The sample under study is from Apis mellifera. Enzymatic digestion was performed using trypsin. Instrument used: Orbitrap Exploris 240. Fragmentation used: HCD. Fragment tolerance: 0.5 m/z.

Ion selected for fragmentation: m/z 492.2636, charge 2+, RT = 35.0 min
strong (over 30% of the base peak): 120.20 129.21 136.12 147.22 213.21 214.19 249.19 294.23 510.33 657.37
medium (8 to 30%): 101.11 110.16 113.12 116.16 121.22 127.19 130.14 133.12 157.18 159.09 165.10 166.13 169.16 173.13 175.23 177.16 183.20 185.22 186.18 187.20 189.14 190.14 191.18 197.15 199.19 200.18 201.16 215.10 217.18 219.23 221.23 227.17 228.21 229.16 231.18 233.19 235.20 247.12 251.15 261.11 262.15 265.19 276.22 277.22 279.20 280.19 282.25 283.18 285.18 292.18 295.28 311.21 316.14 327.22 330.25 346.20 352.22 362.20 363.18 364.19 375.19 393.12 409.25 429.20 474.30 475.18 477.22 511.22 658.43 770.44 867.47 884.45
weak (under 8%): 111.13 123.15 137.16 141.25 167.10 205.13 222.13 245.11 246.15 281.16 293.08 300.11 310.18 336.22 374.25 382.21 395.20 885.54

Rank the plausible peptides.
VNLFTDFK
Estimated probability: 99%

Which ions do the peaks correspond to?
120.20: imm. F, 294.23: y2, 214.19: b2, 147.22: y1, 510.33: y4, 129.21: y1-H2O, 657.37: y5, 197.15: b2-NH3, 409.25: y3, 770.44: y6, 658.43: y5 isotope, 511.22: y4 isotope, 884.45: y7, 327.22: b3, 474.30: b4, 276.22: y2-H2O, 867.47: y7-NH3, 885.54: y7 isotope, 310.18: b3-NH3

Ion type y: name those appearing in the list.
y1, y2, y3, y4, y5, y6 and y7.

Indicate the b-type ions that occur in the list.
b2, b3 and b4.